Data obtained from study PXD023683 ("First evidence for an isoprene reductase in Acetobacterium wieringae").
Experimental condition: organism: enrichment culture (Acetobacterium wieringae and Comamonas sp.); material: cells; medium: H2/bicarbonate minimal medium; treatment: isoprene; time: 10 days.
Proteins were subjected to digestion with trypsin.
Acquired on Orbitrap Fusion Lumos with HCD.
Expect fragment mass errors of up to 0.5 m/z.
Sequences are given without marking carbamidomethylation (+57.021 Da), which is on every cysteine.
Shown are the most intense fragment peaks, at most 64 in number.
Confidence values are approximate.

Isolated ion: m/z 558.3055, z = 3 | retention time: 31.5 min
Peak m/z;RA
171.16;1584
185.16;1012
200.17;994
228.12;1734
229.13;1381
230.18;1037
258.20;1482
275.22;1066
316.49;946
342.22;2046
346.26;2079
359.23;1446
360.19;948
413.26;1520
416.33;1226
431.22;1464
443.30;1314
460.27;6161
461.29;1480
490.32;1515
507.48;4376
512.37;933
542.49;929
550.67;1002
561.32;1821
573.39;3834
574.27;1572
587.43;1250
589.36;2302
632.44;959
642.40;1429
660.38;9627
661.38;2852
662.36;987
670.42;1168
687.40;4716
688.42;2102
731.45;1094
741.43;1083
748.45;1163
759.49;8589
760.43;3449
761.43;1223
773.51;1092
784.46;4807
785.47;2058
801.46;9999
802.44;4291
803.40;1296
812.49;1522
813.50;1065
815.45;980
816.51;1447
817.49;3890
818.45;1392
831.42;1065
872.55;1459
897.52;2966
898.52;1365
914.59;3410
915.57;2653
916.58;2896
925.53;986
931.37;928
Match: TKEMVAVLNNINAQK (prob. 99%)
Modified residues: none; Elemental formula: C71H125N21O23S; Calculated mass: 1671.8978 Da; Precursor error: -1.9 ppm; Matched intensity: 62%; Bond coverage: 11 of 14; Neutral mass: 1671.895 Da
Assigned peaks: 801.46 = y7, 660.38 = b6, 759.49 = b7, 460.27 = y4, 687.40 = y6, 507.48 = y9^2+, 802.44 = y7 iso1, 573.39 = y5, 760.43 = b7 iso1, 914.59 = y8, 661.38 = b6 iso1, 589.36 = b5, 688.42 = y6 iso1, 346.26 = y3, 342.22 = b3-17, 561.32 = a5, 574.27 = y5 iso1, 490.32 = b4, 258.20 = y2-17, 461.29 = y4 iso1, 872.55 = b8, 359.23 = b3, 642.40 = b6-18, 443.30 = y4-17, 670.42 = y6-17, 741.43 = b7-18, 275.22 = y2, 632.44 = a6